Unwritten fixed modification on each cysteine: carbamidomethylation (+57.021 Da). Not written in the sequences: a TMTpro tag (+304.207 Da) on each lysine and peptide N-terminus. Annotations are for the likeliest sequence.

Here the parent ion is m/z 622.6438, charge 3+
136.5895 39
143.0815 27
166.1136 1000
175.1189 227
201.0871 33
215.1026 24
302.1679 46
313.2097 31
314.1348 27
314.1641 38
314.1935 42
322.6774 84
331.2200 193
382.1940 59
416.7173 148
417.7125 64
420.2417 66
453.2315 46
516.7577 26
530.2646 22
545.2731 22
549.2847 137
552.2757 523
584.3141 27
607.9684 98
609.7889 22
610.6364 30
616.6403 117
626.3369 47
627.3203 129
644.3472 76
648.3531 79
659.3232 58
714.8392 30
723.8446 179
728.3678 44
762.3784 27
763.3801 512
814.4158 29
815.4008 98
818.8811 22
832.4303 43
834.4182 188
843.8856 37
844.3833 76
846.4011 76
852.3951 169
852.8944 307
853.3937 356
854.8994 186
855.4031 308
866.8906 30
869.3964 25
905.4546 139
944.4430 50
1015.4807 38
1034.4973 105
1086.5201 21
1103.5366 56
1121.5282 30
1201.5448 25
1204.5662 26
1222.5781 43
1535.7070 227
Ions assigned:
- 143.0815: internal-AA
- 166.1136: y2++
- 175.1189: y1
- 201.0871: internal-AE
- 215.1026: internal-VD
- 313.2097: y2-H2O
- 314.1348: internal-PTD
- 314.1641: y5-NH3++
- 314.1935: y2-NH3
- 322.6774: y5++
- 331.2200: y2
- 416.7173: y7++
- 420.2417: b1
- 516.7577: y9++
- 530.2646: y4-NH3
- 549.2847: b2
- 552.2757: y10++
- 609.7889: y11++
- 616.6403: parent-H2O+++
- 626.3369: y5-H2O
- 627.3203: y5-NH3
- 644.3472: y5
- 648.3531: b3
- 659.3232: y12++
- 714.8392: y13-H2O++
- 723.8446: y13++
- 728.3678: y6-NH3
- 763.3801: b4
- 814.4158: y7-H2O
- 815.4008: y7-NH3
- 832.4303: y7
- 834.4182: b5
- 846.4011: b13++
- 905.4546: b6
- 944.4430: y8-NH3
- 1015.4807: y9-NH3
- 1034.4973: b7
- 1086.5201: y10-NH3
- 1103.5366: y10
- 1121.5282: b8
- 1201.5448: y11-NH3
- 1204.5662: b9-H2O
- 1222.5781: b9
- 1535.7070: b12
Likeliest peptide: DEVDAAESTPTDRR
Conf.: 99%
Close rivals: none found
Formula: C69[13C]7H125N21[15N]2O31
Matched intensity: 72%
From protein: Band 4.1-like protein 3 (Epb41l3, Q9WV92)
Residues: 717-730
Residues the ladder does not order: P10-D12

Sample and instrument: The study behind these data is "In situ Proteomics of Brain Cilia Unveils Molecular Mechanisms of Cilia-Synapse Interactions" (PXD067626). Organism of origin: Mus musculus. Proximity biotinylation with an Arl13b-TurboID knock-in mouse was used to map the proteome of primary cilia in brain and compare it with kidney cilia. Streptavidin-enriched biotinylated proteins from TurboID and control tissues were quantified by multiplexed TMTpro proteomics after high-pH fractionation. Conditions of this sample: extract: streptavidin-enriched biotinylated proteins; fraction: fraction 1. For digestion, trypsin was used. Ions fragmented via HCD.